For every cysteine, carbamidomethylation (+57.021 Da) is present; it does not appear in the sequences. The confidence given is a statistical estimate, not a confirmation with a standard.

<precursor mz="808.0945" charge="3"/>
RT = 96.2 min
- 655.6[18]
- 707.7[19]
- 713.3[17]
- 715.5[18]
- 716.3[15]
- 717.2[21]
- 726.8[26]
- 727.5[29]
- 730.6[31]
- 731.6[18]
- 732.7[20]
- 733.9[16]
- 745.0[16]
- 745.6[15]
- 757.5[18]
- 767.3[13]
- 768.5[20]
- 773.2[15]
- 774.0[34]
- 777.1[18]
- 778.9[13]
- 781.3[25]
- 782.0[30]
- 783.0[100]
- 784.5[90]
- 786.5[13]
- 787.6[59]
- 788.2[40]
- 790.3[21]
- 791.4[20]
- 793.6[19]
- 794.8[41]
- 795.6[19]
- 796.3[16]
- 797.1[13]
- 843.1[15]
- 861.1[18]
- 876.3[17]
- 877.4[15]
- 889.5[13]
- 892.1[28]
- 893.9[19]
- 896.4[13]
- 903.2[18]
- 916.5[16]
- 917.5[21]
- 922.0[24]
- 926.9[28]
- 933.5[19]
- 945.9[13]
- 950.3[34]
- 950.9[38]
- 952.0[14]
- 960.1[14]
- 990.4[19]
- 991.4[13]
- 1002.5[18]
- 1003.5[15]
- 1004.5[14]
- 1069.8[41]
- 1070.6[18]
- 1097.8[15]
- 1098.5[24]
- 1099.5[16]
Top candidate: no confident match
Observed mass: 2421.262 Da

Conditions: The digest was prepared with trypsin. Tandem mass spectra were obtained by CID. Fragment tolerance: 0.5 m/z.